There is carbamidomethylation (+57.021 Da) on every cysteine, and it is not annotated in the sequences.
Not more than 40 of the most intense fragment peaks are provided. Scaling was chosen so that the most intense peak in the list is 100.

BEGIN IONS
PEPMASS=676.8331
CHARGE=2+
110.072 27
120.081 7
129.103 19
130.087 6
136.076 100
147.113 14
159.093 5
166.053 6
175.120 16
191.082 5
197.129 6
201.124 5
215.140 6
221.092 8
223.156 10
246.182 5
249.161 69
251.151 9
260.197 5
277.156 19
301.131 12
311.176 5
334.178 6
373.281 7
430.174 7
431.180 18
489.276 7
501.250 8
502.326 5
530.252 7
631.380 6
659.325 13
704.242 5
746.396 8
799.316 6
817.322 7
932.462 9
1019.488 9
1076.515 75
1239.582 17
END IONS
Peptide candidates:
#1 IYGSGEDEEILK [0.99]
Modified residues: none
Precursor mass error: +0.7 ppm
Explained intensity: 67%
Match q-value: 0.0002
Observed mass: 1351.652 Da
Matched peaks:
136.08 → imm. Y
1076.52 → y10
249.16 → a2
129.10 → y1-H2O
277.16 → b2
1239.58 → y11
147.11 → y1
932.46 → y8
1019.49 → y9
501.25 → y9-H2O++
746.40 → y6
221.09 → int(YG)
373.28 → y3
530.25 → y10-NH3++
130.09 → y1-NH3
334.18 → b3
260.20 → y2
502.33 → y4

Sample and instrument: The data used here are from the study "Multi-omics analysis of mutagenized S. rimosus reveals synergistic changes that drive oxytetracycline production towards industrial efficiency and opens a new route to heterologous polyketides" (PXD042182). organism=Streptomyces rimosus subsp. rimosus. Sample details: material: cells. Protease used: trypsin. Note that the instrument was Q Exactive HF. Fragments with a clear isotope pattern were recalculated as singly charged ions.